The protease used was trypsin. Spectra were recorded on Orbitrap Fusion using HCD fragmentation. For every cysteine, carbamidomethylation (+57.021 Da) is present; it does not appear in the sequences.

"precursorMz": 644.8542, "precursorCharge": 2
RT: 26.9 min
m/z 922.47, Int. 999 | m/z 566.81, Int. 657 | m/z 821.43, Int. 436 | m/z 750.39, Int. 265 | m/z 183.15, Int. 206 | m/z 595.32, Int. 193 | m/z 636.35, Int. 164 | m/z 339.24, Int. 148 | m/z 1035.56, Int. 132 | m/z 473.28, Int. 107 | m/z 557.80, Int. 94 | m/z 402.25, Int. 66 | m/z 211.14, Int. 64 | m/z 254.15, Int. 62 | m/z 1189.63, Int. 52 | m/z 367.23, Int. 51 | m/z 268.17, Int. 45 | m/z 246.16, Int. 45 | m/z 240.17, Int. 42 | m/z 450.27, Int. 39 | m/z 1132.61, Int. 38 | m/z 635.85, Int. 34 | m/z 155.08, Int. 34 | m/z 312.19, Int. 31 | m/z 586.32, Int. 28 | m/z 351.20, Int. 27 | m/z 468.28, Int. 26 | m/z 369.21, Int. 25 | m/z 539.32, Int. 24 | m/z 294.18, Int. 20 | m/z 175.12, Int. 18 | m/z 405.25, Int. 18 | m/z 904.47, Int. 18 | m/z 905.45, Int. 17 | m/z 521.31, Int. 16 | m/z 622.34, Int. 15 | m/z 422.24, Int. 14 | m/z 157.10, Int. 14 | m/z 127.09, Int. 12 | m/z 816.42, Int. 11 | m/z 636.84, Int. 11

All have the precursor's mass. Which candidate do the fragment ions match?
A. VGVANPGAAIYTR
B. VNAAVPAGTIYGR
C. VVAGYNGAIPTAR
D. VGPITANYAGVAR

Answer D: VGPITANYAGVAR.

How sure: 0.99
Peak assignments: 922.47 is y9, 566.81 is y11²⁺, 821.43 is y8, 750.39 is y7, 183.15 is internal PI-CO, 595.32 is y12²⁺, 636.35 is y6, 339.24 is a4, 1035.56 is y10, 473.28 is y5, 557.80 is y11-H2O²⁺, 402.25 is y4, 211.14 is internal PI, 254.15 is b3, 1189.63 is y12, 367.23 is b4, 268.17 is internal GPI, 246.16 is y2, 450.27 is b5-H2O, 1132.61 is y11, 635.85 is precursor-H2O²⁺, 155.08 is internal GP, 312.19 is internal PIT, 586.32 is y12-H2O²⁺, 468.28 is b5, 369.21 is internal GPIT, 539.32 is b6, 294.18 is internal PIT-H2O, 175.12 is y1, 904.47 is y9-H2O, 905.45 is y9-NH3, 521.31 is b6-H2O, 157.10 is b2, 127.09 is internal GP-CO, 816.42 is b8